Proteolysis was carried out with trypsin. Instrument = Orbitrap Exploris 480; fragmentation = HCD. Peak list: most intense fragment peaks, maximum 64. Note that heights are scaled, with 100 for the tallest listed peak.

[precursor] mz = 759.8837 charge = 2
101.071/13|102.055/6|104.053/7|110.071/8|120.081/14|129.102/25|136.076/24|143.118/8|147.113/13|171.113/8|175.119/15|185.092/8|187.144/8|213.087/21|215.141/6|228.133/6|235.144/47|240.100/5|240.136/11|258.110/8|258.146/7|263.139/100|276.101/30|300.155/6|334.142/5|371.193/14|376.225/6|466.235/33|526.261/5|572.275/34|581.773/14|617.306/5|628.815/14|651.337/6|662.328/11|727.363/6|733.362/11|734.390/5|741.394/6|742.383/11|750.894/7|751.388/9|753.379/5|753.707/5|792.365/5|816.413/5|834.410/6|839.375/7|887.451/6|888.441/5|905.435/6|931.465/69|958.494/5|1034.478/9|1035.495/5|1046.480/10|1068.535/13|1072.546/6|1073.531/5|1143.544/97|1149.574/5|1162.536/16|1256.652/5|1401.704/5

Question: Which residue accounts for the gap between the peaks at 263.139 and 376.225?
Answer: The gap is 113.086, which matches leucine or isoleucine (L/I), residue mass 113.084.

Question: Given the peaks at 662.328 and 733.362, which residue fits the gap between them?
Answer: Difference 71.034, in line with alanine (A) (residue mass 71.037).

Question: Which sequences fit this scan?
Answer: VYIPDPTAGSGQWK (99%)

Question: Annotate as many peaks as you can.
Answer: b2 263.139 | y11 1143.544 | y9 931.465 | a2 235.144 | y11^2 572.275 | y9^2 466.235 | y1-18 129.102 | Y immonium 136.076 | PD internal 213.087 | y12^2 628.815 | Q immonium 101.071 | y1 147.113 | y6 662.328 | y7 733.362 | y10 1046.480 | PD-28 internal 185.092 | b3 376.225 | y8 834.410

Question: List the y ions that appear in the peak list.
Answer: y1, y6, y7, y8, y9, y10, y11 and y12.

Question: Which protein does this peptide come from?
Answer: SusD family protein (BILFYP9_01239, A0A6N2SUC0, Bacteroides intestinalis), residues 431 to 444; it is shared, with other genes numbering 2.